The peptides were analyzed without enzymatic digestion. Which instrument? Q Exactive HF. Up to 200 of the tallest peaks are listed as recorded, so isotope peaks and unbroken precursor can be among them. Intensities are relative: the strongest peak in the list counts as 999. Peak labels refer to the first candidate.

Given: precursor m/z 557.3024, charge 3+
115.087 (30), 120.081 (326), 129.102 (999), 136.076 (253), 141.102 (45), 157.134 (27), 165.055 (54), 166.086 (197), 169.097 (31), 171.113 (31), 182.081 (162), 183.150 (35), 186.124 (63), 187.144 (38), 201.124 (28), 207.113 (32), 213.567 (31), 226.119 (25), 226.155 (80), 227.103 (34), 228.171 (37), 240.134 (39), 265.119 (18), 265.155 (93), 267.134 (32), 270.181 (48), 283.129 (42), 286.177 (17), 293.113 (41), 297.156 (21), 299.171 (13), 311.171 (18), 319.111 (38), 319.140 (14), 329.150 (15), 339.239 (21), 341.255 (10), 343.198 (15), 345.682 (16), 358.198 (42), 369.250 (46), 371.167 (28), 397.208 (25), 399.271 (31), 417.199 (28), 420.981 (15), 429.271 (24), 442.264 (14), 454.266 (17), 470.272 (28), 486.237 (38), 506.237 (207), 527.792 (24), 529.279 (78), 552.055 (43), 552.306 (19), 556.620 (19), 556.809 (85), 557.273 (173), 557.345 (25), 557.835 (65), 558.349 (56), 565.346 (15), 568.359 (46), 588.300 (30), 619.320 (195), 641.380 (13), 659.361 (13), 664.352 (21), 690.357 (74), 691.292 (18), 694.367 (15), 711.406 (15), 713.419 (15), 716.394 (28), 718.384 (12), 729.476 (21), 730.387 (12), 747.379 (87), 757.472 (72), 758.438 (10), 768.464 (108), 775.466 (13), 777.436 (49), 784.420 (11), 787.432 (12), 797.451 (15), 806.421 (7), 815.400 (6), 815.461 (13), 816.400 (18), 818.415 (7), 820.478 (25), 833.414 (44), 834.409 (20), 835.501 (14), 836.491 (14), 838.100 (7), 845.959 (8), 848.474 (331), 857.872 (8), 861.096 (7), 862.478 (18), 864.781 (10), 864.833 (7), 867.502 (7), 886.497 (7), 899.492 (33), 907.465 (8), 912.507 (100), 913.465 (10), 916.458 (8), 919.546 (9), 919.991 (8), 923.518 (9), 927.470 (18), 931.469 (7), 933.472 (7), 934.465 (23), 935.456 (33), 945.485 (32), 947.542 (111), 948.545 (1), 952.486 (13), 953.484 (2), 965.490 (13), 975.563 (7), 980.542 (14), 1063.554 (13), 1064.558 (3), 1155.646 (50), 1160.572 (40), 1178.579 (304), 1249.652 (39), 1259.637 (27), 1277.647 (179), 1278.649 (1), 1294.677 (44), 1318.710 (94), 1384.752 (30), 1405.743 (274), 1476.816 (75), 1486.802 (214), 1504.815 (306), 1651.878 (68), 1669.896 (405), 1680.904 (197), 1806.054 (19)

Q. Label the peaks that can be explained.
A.
120.081: imm F
136.076: imm Y
166.086: y1
265.155: y2
343.198: int. KDV
345.682: b6^2
442.264: int. DVKV
506.237: b4
619.320: b5
690.357: b6
694.367: b13-H2O^2
747.379: b7
816.400: b8-H2O
836.491: y7
907.465: a9
923.518: y8
935.456: b9
980.542: y9
1063.554: b10
1064.558: b10 iso1
1160.572: b11-H2O
1178.579: b11
1249.652: a12
1259.637: b12-H2O
1277.647: b12
1278.649: b12 iso1
1405.743: b13
1476.816: a14
1486.802: b14-H2O
1504.815: b14
1669.896: precursor

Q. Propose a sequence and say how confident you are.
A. {"RAYDIAGSTKDVKVF": "firm, 99%"}
Looks chimeric with: HIRQELAVF (2+), giving b5 664.352, b6 777.436, b7 848.474, y7 862.478, b8 947.542, y8 975.563